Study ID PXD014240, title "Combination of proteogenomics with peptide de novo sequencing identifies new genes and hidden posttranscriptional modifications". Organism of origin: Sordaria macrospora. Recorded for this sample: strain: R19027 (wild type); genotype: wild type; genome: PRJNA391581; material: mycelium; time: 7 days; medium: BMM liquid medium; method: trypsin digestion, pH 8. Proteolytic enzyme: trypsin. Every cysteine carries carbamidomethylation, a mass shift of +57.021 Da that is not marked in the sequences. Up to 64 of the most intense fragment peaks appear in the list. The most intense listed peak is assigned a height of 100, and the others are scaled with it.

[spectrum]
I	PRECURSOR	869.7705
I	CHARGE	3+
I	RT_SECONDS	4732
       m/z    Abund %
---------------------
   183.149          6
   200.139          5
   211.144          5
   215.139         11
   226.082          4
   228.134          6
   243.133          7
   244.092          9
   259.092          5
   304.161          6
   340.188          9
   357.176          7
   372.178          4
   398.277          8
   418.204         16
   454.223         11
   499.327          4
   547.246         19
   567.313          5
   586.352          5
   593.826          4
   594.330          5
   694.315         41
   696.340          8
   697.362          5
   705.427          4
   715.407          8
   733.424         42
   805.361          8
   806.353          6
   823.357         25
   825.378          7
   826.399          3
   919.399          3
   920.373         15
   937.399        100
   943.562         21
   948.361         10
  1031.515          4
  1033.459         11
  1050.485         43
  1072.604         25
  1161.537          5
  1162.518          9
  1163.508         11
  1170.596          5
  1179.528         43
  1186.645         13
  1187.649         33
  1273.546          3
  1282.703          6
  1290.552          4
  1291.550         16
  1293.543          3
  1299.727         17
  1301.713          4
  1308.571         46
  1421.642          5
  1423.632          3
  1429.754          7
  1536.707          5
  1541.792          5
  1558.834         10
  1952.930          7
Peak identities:
304.161 → y2 +ER
418.204 → y3 +N
547.246 → y4 +E
694.315 → y5 +F
823.357 → y6 +E
937.399 → y7 +N
1050.485 → y8 +I
1179.528 → y9 +E
1308.571 → y10 +E
1421.642 → y11 +L
398.277 → b4
499.327 → b5 +T
586.352 → b6 +S
733.424 → b7 +F
943.562 → b9 +PL
1072.604 → b10 +E
1186.645 → b11 +N
593.826 → b11++
1299.727 → b12 +L
920.373 → y7-NH3
1033.459 → y8-NH3
1290.552 → y10-H2O
1291.550 → y10-NH3
715.407 → b7-H2O
1282.703 → b12-NH3
705.427 → a7
183.149 → int(PL-CO)
200.139 → int(NL-CO)
211.144 → int(PL)
215.139 → int(LE-CO)
226.082 → int(EN-H2O)
228.134 → int(NL)
243.133 → int(LE)
244.092 → int(EN)
259.092 → int(EE)
340.188 → int(PLE)
357.176 → int(LEN)
372.178 → int(LEE)
567.313 → int(PLENL)
594.330 → b11++ isotope
Putative IDs:
  KLGVTSFPLENLEEINEFENER 0.99
Modifications: none
Precursor error: +1.2 ppm
Matched intensity: 78%
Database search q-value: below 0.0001
Protein match: Tricalbin (SMACR_02980, A0A8S8ZX74)
Location: 511-532
Neutral mass: 2606.290 Da
Stretches of unproven order: K1-V4, P8-L9, E21-R22